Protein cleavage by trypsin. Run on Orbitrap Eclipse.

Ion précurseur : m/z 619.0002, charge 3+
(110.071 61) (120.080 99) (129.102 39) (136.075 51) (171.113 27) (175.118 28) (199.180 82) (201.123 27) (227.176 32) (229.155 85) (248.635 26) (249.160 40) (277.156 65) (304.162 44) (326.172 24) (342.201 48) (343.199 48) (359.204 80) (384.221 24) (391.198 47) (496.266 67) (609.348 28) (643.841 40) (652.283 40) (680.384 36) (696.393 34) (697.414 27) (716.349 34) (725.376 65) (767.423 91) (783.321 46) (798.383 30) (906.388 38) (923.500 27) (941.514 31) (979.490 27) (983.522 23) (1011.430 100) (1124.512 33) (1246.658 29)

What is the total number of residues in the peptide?
It contains 17 residues.

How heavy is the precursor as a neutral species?
Using (m/z − 1.00728) × 3, the mass is 1853.979 Da.

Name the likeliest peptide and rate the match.
RLPLSEASSFSALHPSR (confidence 0.99)

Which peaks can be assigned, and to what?
110.071: immonium H, 120.080: immonium F, 175.118: y1, 248.635: y4^2+, 359.204: y3, 384.221: b7^2+, 496.266: y4, 609.348: y5, 680.384: y6, 696.393: b6, 767.423: y7, 923.500: b9-18, 941.514: b9, 983.522: y9-18, 1246.658: b12

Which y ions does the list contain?
y1, y3, y4, y5, y6 and y7.

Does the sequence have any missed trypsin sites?
1 in total, after R1.

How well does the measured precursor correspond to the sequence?
Calculated m/z: 618.9989; error: +2.1 ppm.

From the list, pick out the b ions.
b6, b7, b9 and b12.